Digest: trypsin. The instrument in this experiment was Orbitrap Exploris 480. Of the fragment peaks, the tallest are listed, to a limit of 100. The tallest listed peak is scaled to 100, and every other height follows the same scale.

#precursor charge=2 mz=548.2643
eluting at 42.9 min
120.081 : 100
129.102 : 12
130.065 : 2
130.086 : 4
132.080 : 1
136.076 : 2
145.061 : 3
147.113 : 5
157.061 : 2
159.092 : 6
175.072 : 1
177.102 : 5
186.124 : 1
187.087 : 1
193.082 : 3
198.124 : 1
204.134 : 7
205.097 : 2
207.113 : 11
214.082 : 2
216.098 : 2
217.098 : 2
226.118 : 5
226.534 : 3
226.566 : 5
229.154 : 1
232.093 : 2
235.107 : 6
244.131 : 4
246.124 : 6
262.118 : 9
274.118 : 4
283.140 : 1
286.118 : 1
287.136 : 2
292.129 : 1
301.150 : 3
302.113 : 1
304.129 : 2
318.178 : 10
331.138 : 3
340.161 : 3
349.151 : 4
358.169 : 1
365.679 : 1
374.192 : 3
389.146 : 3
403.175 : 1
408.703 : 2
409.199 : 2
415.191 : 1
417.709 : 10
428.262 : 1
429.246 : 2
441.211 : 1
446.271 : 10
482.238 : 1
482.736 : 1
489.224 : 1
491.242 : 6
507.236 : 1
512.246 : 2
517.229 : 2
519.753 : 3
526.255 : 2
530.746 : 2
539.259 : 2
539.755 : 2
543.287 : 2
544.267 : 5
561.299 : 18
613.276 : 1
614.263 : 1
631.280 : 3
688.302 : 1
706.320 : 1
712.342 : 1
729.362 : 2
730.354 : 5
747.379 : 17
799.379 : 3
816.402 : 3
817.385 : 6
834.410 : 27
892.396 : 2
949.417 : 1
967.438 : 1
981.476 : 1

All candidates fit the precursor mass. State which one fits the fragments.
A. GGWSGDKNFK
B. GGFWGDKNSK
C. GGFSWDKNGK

Choose C, GGFSWDKNGK. Per candidate, the matched b and y ions number 6 for A, 8 for B and 16 for C.

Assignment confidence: 99%
Peak annotations: imm(F) 120.081, y1-H2O 129.102, y1-NH3 130.086, y1 147.113, imm(W) 159.092, internal GF-CO 177.102, y2-H2O 186.124, y2 204.134, internal GF 205.097, internal FS-CO 207.113, internal FS-H2O 217.098, internal FS 235.107, internal DK 244.131, internal SW-CO 246.124, b3 262.118, internal SW 274.118, internal GFS 292.129, y3-NH3 301.150, internal WD 302.113, y3 318.178, b4-H2O 331.138, b4 349.151, internal DKN 358.169, y6-NH3^2 365.679, y6^2 374.192, internal SWD 389.146, y7-H2O^2 408.703, y7-NH3^2 409.199, internal DKNG 415.191, y7^2 417.709, y4-H2O 428.262, y4-NH3 429.246, y4 446.271, y8-H2O^2 482.238, y8-H2O^2 13C 482.736, y8^2 491.242, y9^2 519.753, precursor-H2O^2 539.259, precursor-NH3^2 539.755, y5-H2O 543.287, y5-NH3 544.267, y5 561.299, y6-H2O 729.362, y6-NH3 730.354, y6 747.379, y7-H2O 816.402, y7-NH3 817.385, y7 834.410, b8 892.396, b9 949.417, y8 981.476